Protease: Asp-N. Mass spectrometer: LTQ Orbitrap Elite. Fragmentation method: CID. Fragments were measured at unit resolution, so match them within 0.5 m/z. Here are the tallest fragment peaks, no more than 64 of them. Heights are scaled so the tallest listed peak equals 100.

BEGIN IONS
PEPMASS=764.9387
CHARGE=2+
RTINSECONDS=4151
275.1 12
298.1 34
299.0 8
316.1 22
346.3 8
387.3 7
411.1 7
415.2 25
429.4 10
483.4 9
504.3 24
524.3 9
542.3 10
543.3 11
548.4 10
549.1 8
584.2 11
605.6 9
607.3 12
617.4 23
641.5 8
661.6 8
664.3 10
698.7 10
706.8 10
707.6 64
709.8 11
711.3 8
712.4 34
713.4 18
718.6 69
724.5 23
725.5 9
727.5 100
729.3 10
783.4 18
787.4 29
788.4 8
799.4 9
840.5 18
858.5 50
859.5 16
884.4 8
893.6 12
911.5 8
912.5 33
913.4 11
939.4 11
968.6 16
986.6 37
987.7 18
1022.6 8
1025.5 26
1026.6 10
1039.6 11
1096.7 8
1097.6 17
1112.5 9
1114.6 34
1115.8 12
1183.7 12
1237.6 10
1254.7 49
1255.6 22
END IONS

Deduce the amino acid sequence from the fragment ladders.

In neutral form, the 2+ precursor at m/z 764.9387 has a mass of 1527.863 Da.

y ladder (C-terminus first), start = water + proton (19.018):
y? 275.1: +256.1 = possibly K/Q + K/Q
y? 346.3: +71.2 = A
y? 504.3: +158.0 = possibly A + S, or G + T
y? 617.4: +113.1 = L/I
y? 787.4: +170.0 = possibly A + V, or G + L/I
y? 858.5: +71.1 = A
y? 986.6: +128.1 = K/Q
y? 1114.6: +128.0 = K/Q
End of the y ladder to MH+: 414.3 = an open gap

b series | from N-terminus | start H+ (1.007):
b? 316.1: +315.1 = possibly E + W
b? 415.2: +99.1 = V
b? 543.3: +128.1 = K/Q
b? 799.4: +256.1 = possibly K/Q + K/Q
b? 912.5: +113.1 = L/I
b? 1025.5: +113.0 = L/I
b? 1112.5: +87.0 = S
b? 1183.7: +71.2 = A
b? 1254.7: +71.0 = A
Subtracting water and the last b ion from MH+: 256.2 = possibly K/Q + K/Q

Joining the ladders at b 799.4 and y 787.4: 56.9 = G

These steps get as far as <315.1>V(K/Q)(K/Q)AGLLSAA<256.1>, leaving the gaps open. L is written for L/I.

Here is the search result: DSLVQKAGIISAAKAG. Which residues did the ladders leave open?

315.1 Da is DSL, whose residues add up to 315.143.
256.1 Da is KAG, whose residues add up to 256.154.
The whole peptide comes to 1527.862 Da, against 1527.863 measured.

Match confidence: 99%
Marked peaks:
275.1  y3
298.1  b3-H2O
316.1  b3
346.3  y4
387.3  a4
415.2  b4
504.3  y6
543.3  b5
607.3  y13++
617.4  y7
707.6  y15++
727.5  b15++
787.4  y9
788.4  y9 13C
799.4  b8
840.5  y10-H2O
858.5  y10
859.5  y10 13C
884.4  a9
912.5  b9
913.4  b9 13C
968.6  y11-H2O
986.6  y11
987.7  y11 13C
1025.5  b10
1026.6  b10 13C
1096.7  y12-H2O
1097.6  y12-NH3
1112.5  b11
1114.6  y12
1183.7  b12
1237.6  b13-NH3
1254.7  b13
1255.6  b13 13C